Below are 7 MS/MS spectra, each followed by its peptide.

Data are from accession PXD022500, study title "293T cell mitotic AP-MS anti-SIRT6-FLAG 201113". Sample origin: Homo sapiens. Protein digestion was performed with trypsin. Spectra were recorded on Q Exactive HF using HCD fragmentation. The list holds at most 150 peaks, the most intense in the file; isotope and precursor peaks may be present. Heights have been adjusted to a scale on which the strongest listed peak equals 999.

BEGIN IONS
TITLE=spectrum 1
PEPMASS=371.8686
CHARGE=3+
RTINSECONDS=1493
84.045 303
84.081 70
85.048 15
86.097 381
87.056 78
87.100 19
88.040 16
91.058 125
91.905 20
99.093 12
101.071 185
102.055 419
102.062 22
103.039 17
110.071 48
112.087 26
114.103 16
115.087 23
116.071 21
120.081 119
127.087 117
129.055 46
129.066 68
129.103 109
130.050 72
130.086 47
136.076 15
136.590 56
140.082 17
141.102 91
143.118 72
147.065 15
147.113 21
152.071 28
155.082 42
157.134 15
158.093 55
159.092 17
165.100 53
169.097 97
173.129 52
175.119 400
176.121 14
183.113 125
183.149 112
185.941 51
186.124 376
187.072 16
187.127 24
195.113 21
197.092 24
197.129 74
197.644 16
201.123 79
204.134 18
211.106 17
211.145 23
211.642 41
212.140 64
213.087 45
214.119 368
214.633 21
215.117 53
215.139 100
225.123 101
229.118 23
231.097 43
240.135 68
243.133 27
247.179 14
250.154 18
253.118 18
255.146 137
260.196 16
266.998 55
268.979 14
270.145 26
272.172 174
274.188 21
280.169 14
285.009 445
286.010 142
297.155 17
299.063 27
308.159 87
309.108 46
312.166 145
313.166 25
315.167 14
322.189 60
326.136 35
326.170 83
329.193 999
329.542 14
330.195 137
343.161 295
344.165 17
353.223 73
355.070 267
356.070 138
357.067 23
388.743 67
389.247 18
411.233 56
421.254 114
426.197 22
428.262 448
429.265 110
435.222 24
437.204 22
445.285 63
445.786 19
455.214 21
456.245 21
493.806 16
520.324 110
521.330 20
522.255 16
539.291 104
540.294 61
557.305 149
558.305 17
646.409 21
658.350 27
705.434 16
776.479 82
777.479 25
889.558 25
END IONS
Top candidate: NVELTEVGPR
Confidence: near certain, 99%
Also possible: none
Precursor error: +1.2 ppm; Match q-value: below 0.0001; Protein's organism: Homo sapiens; Order taken from the database: N1-V2
Annotated peaks: 84.05: imm. E-18; 85.05: imm. E-18+i; 86.10: imm. L/I; 87.06: a1; 87.10: imm. L/I+i; 102.06: imm. E; 112.09: imm. R-17; 127.09: internal GP-28; 136.59: y2^2; 155.08: internal GP; 158.09: y1-17; 165.10: y3^2; 175.12: y1; 176.12: y1+i; 186.12: a2; 187.13: a2+i; 197.09: b2-17; 197.13: internal LT-18; 201.12: internal VE-28; 211.11: internal VE-18; 213.09: internal TE-18; 214.12: b2; 214.63: y4^2; 215.14: internal LT; 225.12: internal EL-18; 229.12: internal VE; 231.10: internal TE; 243.13: internal EL; 255.15: y2-17; 272.17: y2; 312.17: y3-17; 313.17: y3-17+i; 315.17: a3; 326.14: b3-17; 329.19: y3; 330.20: y3+i; 343.16: b3; 344.17: b3+i; 411.23: y4-17; 428.26: y4; 429.27: y4+i; 456.25: b4; 557.31: y5; 558.31: y5+i; 658.35: y6

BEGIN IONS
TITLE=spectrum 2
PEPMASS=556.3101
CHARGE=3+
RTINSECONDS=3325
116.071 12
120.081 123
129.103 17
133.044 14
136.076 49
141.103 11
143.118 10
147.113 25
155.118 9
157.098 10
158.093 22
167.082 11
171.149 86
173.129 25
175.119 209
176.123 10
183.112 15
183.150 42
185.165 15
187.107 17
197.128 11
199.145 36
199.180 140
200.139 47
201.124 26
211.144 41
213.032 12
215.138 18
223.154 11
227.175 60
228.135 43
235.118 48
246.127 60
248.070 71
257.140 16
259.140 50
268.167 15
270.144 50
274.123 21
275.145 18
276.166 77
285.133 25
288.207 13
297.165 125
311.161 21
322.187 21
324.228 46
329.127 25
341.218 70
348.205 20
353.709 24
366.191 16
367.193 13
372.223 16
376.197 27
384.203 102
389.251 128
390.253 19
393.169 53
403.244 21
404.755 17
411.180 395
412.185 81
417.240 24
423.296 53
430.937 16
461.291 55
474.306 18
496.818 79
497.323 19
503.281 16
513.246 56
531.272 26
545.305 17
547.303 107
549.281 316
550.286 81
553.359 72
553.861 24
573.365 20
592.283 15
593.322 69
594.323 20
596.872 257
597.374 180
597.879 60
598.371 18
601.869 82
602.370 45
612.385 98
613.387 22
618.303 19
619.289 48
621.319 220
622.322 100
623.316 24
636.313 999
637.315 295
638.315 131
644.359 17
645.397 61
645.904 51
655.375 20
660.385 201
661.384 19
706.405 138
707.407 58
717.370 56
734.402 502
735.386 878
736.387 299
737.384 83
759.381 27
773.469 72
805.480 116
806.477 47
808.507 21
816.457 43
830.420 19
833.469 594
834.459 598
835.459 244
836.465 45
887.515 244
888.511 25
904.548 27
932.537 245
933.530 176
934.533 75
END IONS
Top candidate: C(cam)LHPLLVVVSC(cam)LTR
Confidence: near certain, 99%
Also possible: none
Precursor error: +1.6 ppm; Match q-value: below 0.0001; Protein's organism: Homo sapiens; Order taken from the database: C1-L2, P4-L5
Annotated peaks: 133.04: a1; 158.09: y1-17; 171.15: internal VV-28; 175.12: y1; 176.12: y1+i; 183.15: internal PL-28; 187.11: internal VS; 197.13: internal LT-18; 199.15: internal VV; 199.18: internal LL-28; 211.14: internal PL; 215.14: internal LT; 227.18: internal LL; 235.12: internal HP; 246.13: a2; 248.07: internal SC(cam); 259.14: y2-17; 274.12: b2; 275.15: y4^2; 276.17: y2; 311.16: b5^2; 324.23: internal PLL; 348.21: internal LHP; 372.22: y3-17; 389.25: y3; 390.25: y3+i; 393.17: b3-18; 411.18: b3; 412.19: b3+i; 417.24: b7^2; 423.30: internal PLLV; 461.29: internal LHPL; 531.27: y4-18; 549.28: y4; 550.29: y4+i; 593.32: a5; 594.32: a5+i; 618.30: y5-18; 619.29: y5-17; 621.32: b5; 622.32: b5+i; 636.31: y5; 637.32: y5+i; 638.32: y5+2i; 706.41: a6; 707.41: a6+i; 717.37: y6-18; 734.40: b6; 735.39: y6; 736.39: y6+i; 737.38: y6+2i; 805.48: a7; 806.48: a7+i; 833.47: b7; 834.46: y7; 835.46: y7+i; 836.47: y7+2i; 904.55: a8; 932.54: b8

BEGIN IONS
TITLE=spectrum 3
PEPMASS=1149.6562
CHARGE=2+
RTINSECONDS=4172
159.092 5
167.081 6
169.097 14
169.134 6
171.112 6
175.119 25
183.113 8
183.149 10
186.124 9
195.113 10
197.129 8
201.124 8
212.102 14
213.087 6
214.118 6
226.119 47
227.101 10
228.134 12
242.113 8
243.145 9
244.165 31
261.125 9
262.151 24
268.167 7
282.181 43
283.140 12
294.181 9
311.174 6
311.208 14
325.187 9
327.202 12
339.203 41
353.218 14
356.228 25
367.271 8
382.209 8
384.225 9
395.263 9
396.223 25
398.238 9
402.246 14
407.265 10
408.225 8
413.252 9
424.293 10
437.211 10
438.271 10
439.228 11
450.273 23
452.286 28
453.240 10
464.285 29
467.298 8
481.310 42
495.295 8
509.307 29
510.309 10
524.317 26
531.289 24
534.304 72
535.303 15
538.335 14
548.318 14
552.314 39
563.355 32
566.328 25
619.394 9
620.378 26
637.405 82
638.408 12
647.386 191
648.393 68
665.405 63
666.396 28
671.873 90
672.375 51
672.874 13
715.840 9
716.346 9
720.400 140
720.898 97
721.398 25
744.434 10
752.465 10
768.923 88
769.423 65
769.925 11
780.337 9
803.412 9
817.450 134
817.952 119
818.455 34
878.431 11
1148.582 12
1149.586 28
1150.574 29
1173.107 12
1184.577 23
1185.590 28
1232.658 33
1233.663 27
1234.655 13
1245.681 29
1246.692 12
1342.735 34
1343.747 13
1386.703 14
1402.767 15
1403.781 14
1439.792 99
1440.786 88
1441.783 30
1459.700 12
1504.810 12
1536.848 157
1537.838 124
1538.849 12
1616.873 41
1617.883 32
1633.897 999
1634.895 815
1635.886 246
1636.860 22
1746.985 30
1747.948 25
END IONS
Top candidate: GVGLGPALPPPPPYVILEEGGIR
Confidence: very likely, 90%
Also possible: none
Precursor error: +8.5 ppm; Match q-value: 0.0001; Protein's organism: Homo sapiens; Order taken from the database: G1-G3, P6-A7, P13-E18, G20-I22
Annotated peaks: 169.10: internal PA; 171.11: internal GL; 175.12: y1; 186.12: a3; 195.11: internal PP; 214.12: b3; 226.12: internal GPA; 228.13: internal GLG; 261.13: internal PY; 268.17: internal LGP; 282.18: internal PAL; 325.19: internal GLGP; 327.20: b4; 339.20: internal LGPA; 356.23: a5; 384.23: b5; 402.25: y4; 524.32: a7; 531.29: y5; 534.30: b7-18; 535.30: b7-18+i; 552.31: b7; 637.41: a8; 638.41: a8+i; 647.39: b8-18; 648.39: b8-18+i; 665.41: b8; 671.87: y12^2; 672.38: y12^2+i; 672.87: y12^2+2i; 720.40: y13^2; 720.90: y13^2+i; 721.40: y13^2+2i; 744.43: b9-18; 768.92: y14^2; 769.42: y14^2+i; 769.93: y14^2+2i; 817.45: y15^2; 817.95: y15^2+i; 818.46: y15^2+2i; 1245.68: y11; 1246.69: y11+i; 1342.74: y12; 1343.75: y12+i; 1439.79: y13; 1440.79: y13+i; 1441.78: y13+2i; 1536.85: y14; 1616.87: y15-17; 1617.88: y15-17+i; 1633.90: y15; 1634.90: y15+i; 1635.89: y15+2i; 1746.99: y16

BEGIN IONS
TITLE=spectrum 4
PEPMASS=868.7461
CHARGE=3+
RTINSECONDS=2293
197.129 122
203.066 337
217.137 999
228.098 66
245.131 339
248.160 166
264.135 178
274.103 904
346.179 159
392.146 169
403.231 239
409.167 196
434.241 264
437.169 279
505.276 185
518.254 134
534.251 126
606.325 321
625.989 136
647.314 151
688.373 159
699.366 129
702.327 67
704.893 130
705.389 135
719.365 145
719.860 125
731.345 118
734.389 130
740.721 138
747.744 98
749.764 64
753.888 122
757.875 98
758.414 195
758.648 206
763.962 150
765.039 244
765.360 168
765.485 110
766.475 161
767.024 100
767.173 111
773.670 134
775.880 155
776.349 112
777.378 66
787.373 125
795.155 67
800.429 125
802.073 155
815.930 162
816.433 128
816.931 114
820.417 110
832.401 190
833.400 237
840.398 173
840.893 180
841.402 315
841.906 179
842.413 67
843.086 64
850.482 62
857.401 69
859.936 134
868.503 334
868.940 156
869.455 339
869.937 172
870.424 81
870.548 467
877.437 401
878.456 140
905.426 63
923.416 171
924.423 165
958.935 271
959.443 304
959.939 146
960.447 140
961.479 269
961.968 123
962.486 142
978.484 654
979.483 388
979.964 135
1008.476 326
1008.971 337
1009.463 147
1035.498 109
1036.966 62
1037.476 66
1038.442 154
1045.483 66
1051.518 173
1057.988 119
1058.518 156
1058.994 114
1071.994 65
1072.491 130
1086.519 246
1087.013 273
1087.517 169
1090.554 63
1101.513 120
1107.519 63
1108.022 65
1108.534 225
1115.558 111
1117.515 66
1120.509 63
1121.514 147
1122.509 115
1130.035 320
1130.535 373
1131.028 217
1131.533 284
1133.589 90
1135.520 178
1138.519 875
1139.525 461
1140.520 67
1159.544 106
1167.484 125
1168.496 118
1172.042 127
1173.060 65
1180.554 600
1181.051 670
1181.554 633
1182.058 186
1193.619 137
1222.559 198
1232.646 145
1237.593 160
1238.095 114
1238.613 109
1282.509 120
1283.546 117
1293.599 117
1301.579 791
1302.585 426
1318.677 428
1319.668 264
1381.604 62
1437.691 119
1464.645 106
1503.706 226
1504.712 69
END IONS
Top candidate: MLTSGVVHRLEVDEDFEEDNAAK
Confidence: near certain, 99%
Also possible: none
Precursor error: -0.3 ppm; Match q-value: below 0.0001; Protein's organism: Homo sapiens; Order taken from the database: M1-L2, H8-E11, N20-K23
Annotated peaks: 217.14: a2; 245.13: b2; 346.18: b3; 392.15: internal EDF; 403.23: y4; 518.25: y5; 647.31: y6; 688.37: b7; 776.35: y7; 787.37: y21^3; 832.40: b15-18^2; 841.40: b15^2; 841.91: b15^2+i; 842.41: b15^2+2i; 923.42: y8; 924.42: y8+i; 958.94: y16^2; 959.44: y16^2+i; 959.94: y16^2+2i; 960.45: y16^2+3i; 1008.48: y17^2; 1008.97: y17^2+i; 1035.50: b18-17^2; 1038.44: y9; 1057.99: y18^2; 1086.52: y19^2; 1087.01: y19^2+i; 1087.52: y19^2+2i; 1101.51: b19^2; 1121.51: y20-17^2; 1130.04: y20^2; 1130.54: y20^2+i; 1131.03: y20^2+2i; 1131.53: y20^2+3i; 1167.48: y10; 1168.50: y10+i; 1172.04: y21-17^2; 1180.55: y21^2; 1181.05: y21^2+i; 1181.55: y21^2+2i; 1182.06: y21^2+3i; 1282.51: y11; 1381.60: y12

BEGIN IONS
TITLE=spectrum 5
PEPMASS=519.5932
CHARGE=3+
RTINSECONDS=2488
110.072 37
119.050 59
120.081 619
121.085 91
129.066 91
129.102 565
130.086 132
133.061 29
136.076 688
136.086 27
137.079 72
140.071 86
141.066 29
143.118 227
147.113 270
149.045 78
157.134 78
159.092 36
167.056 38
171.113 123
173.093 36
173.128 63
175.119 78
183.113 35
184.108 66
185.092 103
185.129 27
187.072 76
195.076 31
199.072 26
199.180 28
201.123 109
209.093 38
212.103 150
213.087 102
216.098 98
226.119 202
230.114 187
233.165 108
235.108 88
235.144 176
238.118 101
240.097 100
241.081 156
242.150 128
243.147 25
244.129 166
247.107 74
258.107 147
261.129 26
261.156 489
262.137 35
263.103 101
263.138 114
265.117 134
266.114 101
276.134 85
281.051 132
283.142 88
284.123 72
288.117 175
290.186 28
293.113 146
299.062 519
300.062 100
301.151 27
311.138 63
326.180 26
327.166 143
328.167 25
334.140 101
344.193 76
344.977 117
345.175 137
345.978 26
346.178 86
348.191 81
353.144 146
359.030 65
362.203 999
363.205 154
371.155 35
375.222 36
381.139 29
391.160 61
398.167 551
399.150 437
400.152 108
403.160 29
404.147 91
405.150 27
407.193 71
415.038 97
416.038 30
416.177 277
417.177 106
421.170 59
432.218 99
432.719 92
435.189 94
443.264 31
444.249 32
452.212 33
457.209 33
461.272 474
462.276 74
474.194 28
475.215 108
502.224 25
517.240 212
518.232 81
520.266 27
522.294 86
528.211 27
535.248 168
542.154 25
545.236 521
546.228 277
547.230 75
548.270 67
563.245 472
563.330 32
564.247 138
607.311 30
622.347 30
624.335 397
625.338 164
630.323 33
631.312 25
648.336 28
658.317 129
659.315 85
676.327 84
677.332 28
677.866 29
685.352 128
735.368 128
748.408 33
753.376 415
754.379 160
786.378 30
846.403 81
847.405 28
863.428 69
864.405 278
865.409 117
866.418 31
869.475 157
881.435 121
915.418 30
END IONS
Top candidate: QTADFLQEYVTNK
Confidence: near certain, 99%
Also possible: none
Precursor error: +3.8 ppm; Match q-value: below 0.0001; Protein's organism: Homo sapiens; Order taken from the database: Q1-T2
Annotated peaks: 120.08: imm. F; 121.09: imm. F+i; 129.10: y1-18; 130.09: y1-17; 136.08: imm. Y; 137.08: imm. Y+i; 147.11: y1; 173.09: y3-17^2; 173.13: internal VT-28; 183.11: internal VT-18; 187.07: internal AD; 201.12: internal VT; 212.10: b2-18; 213.09: b2-17; 216.10: internal TN; 230.11: b2; 235.11: internal DF-28; 235.14: internal YV-28; 240.10: internal QE-18; 242.15: internal LQ; 243.15: y2-18; 244.13: y2-17; 258.11: internal QE; 261.16: y2; 263.10: internal DF; 263.14: internal YV; 265.12: internal EY-28; 283.14: b3-18; 284.12: b3-17; 288.12: internal TAD; 293.11: internal EY; 301.15: b3; 334.14: internal ADF; 344.19: y3-18; 345.18: y3-17; 362.20: y3; 363.21: y3+i; 398.17: b4-18; 399.15: b4-17; 400.15: b4-17+i; 403.16: internal QEY-18; 416.18: b4; 417.18: b4+i; 421.17: internal QEY; 432.22: y7-18^2; 432.72: y7-18^2+i; 435.19: internal TADF; 443.26: y4-18; 444.25: y4-17; 461.27: y4; 462.28: y4+i; 535.25: a5; 545.24: b5-18; 563.25: b5; 564.25: b5+i; 607.31: y5-17; 624.34: y5; 625.34: y5+i; 648.34: a6; 658.32: b6-18; 659.32: b6-18+i; 676.33: b6; 677.33: b6+i; 735.37: y6-18; 753.38: y6; 754.38: y6+i; 786.38: b7-18; 863.43: y7-18; 864.41: y7-17; 865.41: y7-17+i; 866.42: y7-17+2i; 881.44: y7; 915.42: b8-18

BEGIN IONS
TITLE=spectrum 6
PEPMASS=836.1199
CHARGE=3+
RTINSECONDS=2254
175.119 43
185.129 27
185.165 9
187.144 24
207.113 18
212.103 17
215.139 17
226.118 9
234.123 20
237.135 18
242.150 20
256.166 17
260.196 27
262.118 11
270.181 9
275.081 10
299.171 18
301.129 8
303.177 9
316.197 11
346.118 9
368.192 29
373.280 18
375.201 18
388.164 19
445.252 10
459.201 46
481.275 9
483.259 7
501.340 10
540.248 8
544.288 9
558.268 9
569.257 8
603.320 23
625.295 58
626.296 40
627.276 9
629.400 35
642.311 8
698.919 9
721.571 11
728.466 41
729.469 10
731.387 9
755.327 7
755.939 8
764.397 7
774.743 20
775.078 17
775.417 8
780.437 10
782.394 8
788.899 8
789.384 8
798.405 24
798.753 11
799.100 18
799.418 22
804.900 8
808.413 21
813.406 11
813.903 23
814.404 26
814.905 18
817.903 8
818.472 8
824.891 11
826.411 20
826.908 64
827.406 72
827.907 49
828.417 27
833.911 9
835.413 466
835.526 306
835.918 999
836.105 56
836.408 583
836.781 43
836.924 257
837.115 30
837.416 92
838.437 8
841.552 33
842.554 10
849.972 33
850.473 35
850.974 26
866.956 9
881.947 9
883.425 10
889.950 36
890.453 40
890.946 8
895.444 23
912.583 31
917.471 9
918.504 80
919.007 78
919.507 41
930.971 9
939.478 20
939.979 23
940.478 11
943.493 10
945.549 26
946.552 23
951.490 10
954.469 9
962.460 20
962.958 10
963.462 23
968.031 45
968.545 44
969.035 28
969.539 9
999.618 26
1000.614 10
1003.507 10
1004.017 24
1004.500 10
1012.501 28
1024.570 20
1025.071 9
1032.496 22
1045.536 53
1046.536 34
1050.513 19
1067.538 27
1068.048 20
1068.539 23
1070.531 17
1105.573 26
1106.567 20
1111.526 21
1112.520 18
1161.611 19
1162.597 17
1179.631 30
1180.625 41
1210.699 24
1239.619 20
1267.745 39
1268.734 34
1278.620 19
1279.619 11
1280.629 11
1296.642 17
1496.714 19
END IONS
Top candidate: IANC(cam)IVHSTDKGPNSALVQQLIK
Confidence: near certain, 99%
Also possible: none
Precursor error: +0.2 ppm; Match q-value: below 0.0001; Protein's organism: Homo sapiens; Order taken from the database: I1-A2, P13-N14
Annotated peaks: 185.13: b2; 187.14: y3^2; 212.10: internal PN; 237.14: internal VH; 242.15: internal QL; 260.20: y2; 275.08: internal NC(cam); 299.17: b3; 346.12: internal ANC(cam); 373.28: y3; 388.16: internal NC(cam)I; 459.20: b4; 483.26: internal PNSAL; 501.34: y4; 629.40: y5; 728.47: y6; 729.47: y6+i; 755.94: y14^2; 774.74: y21^3; 775.08: y21^3+i; 775.42: y21^3+2i; 808.41: b7; 824.89: b16-17^2; 841.55: y7; 842.55: y7+i; 849.97: y16^2; 850.47: y16^2+i; 850.97: y16^2+2i; 889.95: b17^2; 890.45: b17^2+i; 890.95: b17^2+2i; 895.44: b8; 912.58: y8; 918.50: y17^2; 919.01: y17^2+i; 919.51: y17^2+2i; 930.97: b18-17^2; 939.48: b18^2; 939.98: b18^2+i; 940.48: b18^2+2i; 968.03: y18^2; 999.62: y9; 1000.61: y9+i; 1003.51: b19^2; 1004.02: b19^2+i; 1024.57: y19^2; 1025.07: y19^2+i; 1067.54: b20^2; 1068.05: b20^2+i; 1111.53: b10; 1112.52: b10+i; 1161.61: y21^2; 1180.63: b22^2; 1210.70: y11; 1239.62: b11; 1267.75: y12; 1278.62: b12-18; 1279.62: b12-18+i; 1280.63: b12-18+2i; 1296.64: b12

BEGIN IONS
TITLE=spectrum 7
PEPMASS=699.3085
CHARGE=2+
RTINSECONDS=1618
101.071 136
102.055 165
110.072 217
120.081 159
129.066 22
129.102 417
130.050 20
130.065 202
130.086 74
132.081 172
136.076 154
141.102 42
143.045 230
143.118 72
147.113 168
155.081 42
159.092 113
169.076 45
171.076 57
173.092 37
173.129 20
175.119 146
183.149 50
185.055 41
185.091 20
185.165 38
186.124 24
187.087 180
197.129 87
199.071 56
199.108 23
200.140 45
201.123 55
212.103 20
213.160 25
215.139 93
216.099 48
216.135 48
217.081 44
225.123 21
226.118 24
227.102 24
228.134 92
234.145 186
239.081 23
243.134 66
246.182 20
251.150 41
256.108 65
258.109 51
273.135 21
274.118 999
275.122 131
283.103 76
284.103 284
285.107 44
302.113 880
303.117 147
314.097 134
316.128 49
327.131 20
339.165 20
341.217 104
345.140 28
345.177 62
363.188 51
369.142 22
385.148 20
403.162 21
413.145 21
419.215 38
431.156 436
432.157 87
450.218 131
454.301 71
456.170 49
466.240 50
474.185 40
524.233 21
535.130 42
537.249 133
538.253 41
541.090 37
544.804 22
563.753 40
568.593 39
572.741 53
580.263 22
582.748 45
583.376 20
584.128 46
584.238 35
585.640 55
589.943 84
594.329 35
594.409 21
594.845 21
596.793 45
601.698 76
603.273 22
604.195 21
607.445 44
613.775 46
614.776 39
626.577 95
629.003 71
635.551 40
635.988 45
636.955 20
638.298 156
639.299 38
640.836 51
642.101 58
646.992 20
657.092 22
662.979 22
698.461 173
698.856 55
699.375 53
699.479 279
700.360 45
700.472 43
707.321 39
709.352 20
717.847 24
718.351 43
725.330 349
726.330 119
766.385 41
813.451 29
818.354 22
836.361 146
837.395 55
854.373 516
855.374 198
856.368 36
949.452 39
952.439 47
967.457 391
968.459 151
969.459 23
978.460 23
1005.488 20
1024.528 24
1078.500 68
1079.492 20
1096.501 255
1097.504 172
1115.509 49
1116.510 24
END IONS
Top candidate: DWEIESTSSESK
Confidence: near certain, 99%
Also possible: none
Precursor error: +2.2 ppm; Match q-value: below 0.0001; Protein's organism: Homo sapiens; Order taken from the database: D1-W2
Annotated peaks: 102.06: imm. E; 129.10: y1-18; 130.09: y1-17; 147.11: y1; 159.09: imm. W; 199.07: internal ES-18; 215.14: internal EI-28; 216.14: y2-18; 217.08: internal ES; 225.12: internal EI-18; 234.15: y2; 243.13: internal EI; 274.12: a2; 275.12: a2+i; 284.10: b2-18; 285.11: b2-18+i; 302.11: b2; 303.12: b2+i; 316.13: internal WE; 345.18: y3-18; 363.19: y3; 403.16: a3; 413.15: b3-18; 431.16: b3; 432.16: b3+i; 450.22: y4; 537.25: y5; 538.25: y5+i; 638.30: y6; 639.30: y6+i; 707.32: y7-18; 725.33: y7; 726.33: y7+i; 836.36: y8-18; 854.37: y8; 855.37: y8+i; 949.45: y9-18; 967.46: y9; 968.46: y9+i; 969.46: y9+2i; 1096.50: y10; 1097.50: y10+i